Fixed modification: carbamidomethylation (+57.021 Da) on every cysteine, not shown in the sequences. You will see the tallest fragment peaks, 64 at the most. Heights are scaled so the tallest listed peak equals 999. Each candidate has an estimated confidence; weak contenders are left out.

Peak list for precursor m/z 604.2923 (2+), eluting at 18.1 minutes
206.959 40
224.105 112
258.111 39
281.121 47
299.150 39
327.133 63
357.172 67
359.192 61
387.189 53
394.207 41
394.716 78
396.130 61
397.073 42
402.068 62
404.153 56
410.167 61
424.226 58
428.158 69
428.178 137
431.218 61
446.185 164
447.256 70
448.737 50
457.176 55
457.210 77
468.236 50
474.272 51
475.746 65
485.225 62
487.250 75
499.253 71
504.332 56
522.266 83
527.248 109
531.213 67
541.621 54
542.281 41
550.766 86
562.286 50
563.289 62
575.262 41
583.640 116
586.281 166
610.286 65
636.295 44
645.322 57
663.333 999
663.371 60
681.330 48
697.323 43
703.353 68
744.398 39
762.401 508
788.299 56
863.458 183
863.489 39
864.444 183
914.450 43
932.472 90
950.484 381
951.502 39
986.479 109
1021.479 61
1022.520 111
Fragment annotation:
b3 258.111
b4-18 327.133
y4-17 359.192
VTDA internal 387.189
b5-18 428.178
b5 446.185
y5 447.256
y10^2+ 475.746
b6-18 527.248
y6 562.286
y7-18 645.322
y7 663.333
y8-18 744.398
y8 762.401
y9 863.458
y10-18 932.472
y10 950.484
Ranking:
* ADASTVTDAASAK, probability 0.99
Backbone bonds with an ion: 6 of 12
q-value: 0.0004
Observed mass: 1206.570 Da

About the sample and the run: Derived from Caulobacter vibrioides NA1000. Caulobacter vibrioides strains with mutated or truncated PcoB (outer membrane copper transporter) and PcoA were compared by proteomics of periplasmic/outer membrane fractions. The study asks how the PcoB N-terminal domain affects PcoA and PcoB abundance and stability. Sample conditions: strain: NA1000; medium: PYE. Protease: trypsin. Mass spectrometer used: timsTOF Pro.